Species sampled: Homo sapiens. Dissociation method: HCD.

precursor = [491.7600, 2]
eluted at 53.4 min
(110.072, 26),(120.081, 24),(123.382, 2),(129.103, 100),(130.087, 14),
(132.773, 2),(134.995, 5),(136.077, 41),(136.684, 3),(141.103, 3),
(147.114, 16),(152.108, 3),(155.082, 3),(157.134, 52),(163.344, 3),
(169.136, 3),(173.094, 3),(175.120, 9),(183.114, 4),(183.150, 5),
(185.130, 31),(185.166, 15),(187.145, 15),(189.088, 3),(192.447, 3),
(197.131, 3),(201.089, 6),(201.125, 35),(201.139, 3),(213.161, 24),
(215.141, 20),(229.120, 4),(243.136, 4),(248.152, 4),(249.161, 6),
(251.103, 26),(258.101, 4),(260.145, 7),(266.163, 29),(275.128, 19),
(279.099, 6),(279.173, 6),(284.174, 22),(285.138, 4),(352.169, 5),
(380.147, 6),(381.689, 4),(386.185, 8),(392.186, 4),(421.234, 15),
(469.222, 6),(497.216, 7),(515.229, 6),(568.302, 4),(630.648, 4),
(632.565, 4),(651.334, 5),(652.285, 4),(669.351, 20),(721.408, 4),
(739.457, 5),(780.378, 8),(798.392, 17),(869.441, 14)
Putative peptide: LAETFHHK, probability 0.99
Monoisotopic mass: 981.5032 Da | Bonds covered: 6 of 7 | Precursor neutral mass: 981.505 Da
Peak labels: y1 +K (147.11), y2 +H (284.17), y3 +H (421.23), y4 +F (568.30), y5 +T (669.35), y6 +E (798.39), b2 +LA (185.13), y1-H2O (129.10), y1-NH3 (130.09), y2-H2O (266.16), y5-H2O (651.33), y6-H2O (780.38), a2 (157.13), int. TFH (386.19), int. ETFH (515.23), imm. H (110.07), imm. F (120.08)